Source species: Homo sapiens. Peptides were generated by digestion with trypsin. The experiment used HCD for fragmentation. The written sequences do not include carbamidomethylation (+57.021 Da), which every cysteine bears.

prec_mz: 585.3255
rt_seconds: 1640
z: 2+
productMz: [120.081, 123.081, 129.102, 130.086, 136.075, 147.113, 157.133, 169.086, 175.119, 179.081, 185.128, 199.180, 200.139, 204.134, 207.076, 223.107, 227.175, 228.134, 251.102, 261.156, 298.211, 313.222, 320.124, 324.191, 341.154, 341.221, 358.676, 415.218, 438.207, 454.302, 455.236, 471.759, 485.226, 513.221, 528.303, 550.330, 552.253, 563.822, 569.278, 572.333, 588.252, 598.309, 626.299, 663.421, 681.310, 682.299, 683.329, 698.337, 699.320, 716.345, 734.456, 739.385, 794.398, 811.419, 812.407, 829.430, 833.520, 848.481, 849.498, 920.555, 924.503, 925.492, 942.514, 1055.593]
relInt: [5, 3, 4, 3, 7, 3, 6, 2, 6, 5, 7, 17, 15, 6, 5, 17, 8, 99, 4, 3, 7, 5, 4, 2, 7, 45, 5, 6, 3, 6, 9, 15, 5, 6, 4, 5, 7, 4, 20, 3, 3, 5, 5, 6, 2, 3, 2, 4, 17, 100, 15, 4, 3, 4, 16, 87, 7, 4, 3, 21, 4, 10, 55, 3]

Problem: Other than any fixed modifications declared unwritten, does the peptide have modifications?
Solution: Yes, it has carbamylation on the N-terminus.

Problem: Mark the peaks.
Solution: y1 +K = 147.113, y2 +G = 204.134, y4 +NH = 455.236, y5 +N = 569.278, y6 +F = 716.345, y6²⁺ = 358.676, y7 +I = 829.430, y7²⁺ = 415.218, y8 +L = 942.514, y8²⁺ = 471.759, y9 +I = 1055.593, y9²⁺ = 528.303, b2 +[Carbamyl]-AI = 228.134, b3 +L = 341.221, b4 +I = 454.302, y1-H2O = 129.102, y1-NH3 = 130.086, y4-NH3 = 438.207, y5-NH3 = 552.253, y6-NH3 = 699.320, y7-NH3 = 812.407, y8-NH3 = 925.492, a2 = 200.139, a3 = 313.222, internal-IL-CO = 199.180, internal-IL = 227.175, internal-FNNH = 513.221, imm F = 120.081

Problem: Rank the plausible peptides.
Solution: [Carbamyl]-AILIFNNHGK (near certain)

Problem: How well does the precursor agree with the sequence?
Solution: From the calculated m/z, 585.3249, an error of +1.0 ppm follows.

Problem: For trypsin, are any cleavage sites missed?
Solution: Missed cleavages: none.